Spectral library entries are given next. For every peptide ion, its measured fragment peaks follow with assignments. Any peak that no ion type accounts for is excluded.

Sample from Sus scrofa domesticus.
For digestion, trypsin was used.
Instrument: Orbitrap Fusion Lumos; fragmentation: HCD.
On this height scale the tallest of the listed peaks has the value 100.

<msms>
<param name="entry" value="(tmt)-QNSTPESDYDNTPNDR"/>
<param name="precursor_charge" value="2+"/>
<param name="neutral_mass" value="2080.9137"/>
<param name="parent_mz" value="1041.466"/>
<mzs>136.075 158.092 175.119 199.107 212.102 227.102 230.170 273.118 290.145 314.134 327.129 330.233 358.229 387.162 429.161 444.276 472.271 484.214 501.240 531.308 559.303 584.278 602.287 632.355 642.340 643.324 660.350 699.304 707.250 716.331 994.420 1088.503 1422.574 1423.576</mzs>
<intensities>13 15 100 12 28 24 92 9 7 11 23 53 64 22 23 11 48 38 51 39 54 8 11 40 18 8 47 7 19 75 40 10 17 24</intensities>
<assignment>"Imm-Y" "y1-NH3" "y1" "internal-TP" "internal-PN" "internal-PE" "tag ion" "y2-NH3" "y2" "internal-PES" "internal-PND" "a1" "b1" "y3-NH3" "internal-PESD" "a2" "b2" "y4-NH3" "y4" "a3" "b3" "y5-H2O" "y5" "a4" "b4-H2O" "b4-NH3" "b4" "y6-NH3" "internal-PESDYD" "y6" "y8" "b8" "y12" "y12 M+1"</assignment>
</msms>
Probability: 99%

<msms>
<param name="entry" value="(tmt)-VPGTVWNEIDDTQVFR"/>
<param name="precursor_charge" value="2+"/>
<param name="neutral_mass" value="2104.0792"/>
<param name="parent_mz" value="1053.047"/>
<mzs>120.081 158.092 159.091 175.119 230.170 238.118 256.129 301.243 305.160 322.186 329.238 404.232 430.172 584.360 650.361 683.429 765.388 993.500</mzs>
<intensities>7 4 5 12 100 6 5 18 2 4 12 3 4 5 15 2 9 3</intensities>
<assignment>"Imm-F" "y1-NH3" "Imm-W" "y1" "tag ion" "internal-PGT-H2O" "internal-PGT" "a1" "y2-NH3" "y2" "b1" "y3-NH3" "internal-WNE" "b4" "y5" "b5" "y6" "y8"</assignment>
</msms>
Probability: 99%

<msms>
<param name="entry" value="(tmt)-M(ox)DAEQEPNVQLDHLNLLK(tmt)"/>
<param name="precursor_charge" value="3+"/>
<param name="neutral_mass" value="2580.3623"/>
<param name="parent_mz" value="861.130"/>
<mzs>110.071 230.170 311.171 366.177 376.275 428.234 439.229 489.360 492.233 499.271 563.269 602.443 628.313 692.311 716.486 756.372 820.369 829.569 885.414 949.412 966.628 1081.653 1096.508 1097.509 1195.579</mzs>
<intensities>32 100 15 11 68 24 7 32 8 15 8 20 31 14 36 32 6 19 52 20 9 5 13 15 6</intensities>
<assignment>"Imm-H" "tag ion" "internal-PNV" "internal-LDH" "y1" "b2-CH4SO" "internal-PNVQ" "y2" "b2" "b3-CH4SO" "b3" "y3" "b4-CH4SO" "b4" "y4" "b5-CH4SO" "b5" "y5" "b6-CH4SO" "b6" "y6" "y7" "b8-CH4SO" "b8-CH4SO M+1" "b9-CH4SO"</assignment>
</msms>
Probability: 99%